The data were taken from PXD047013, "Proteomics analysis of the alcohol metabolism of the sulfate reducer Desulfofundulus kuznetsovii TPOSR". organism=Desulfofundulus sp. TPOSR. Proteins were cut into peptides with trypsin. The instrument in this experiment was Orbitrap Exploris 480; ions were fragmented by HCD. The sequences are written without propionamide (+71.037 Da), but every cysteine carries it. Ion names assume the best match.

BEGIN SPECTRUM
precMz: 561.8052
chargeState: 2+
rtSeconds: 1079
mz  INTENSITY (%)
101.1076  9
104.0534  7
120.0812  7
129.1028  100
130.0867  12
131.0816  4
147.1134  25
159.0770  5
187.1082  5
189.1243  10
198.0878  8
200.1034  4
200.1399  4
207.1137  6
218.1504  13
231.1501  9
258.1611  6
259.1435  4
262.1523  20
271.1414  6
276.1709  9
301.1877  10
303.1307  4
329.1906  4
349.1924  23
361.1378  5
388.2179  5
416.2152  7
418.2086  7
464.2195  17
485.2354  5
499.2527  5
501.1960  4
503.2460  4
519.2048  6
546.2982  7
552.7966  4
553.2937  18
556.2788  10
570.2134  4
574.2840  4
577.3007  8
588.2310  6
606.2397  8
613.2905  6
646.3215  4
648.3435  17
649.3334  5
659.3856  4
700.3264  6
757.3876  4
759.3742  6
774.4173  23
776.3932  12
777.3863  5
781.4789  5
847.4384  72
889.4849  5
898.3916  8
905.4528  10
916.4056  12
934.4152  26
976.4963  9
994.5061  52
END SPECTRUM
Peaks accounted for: 147.1134 y1, 218.1504 y2, 349.1924 y3, 464.2195 y4, 577.3007 y5, 648.3435 y6, 776.3932 y7, 847.4384 y8, 994.5061 y9, 276.1709 b2, 546.2982 b5, 659.3856 b6, 774.4173 b7, 905.4528 b8, 976.4963 b9, 129.1028 y1-H2O, 130.0867 y1-NH3, 200.1399 y2-H2O, 759.3742 y7-NH3, 258.1611 b2-H2O, 259.1435 b2-NH3, 757.3876 b7-NH3, 101.1076 a1, 552.7966 p-H2O²⁺, 553.2937 p-NH3²⁺, 200.1034 internal-AQ, 271.1414 internal-AQA, 418.2086 internal-FAQA, 104.0534 imm. M, 120.0812 imm. F
Candidate: KFAQAIDMAK
Assignment confidence: very strong, 99%
Other possibilities: n/a
Elemental formula: C50H83N13O14S
Mass error: +4.9 ppm
Backbone bonds with an ion: 9 of 9
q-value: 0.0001
Precursor neutral mass: 1121.596 Da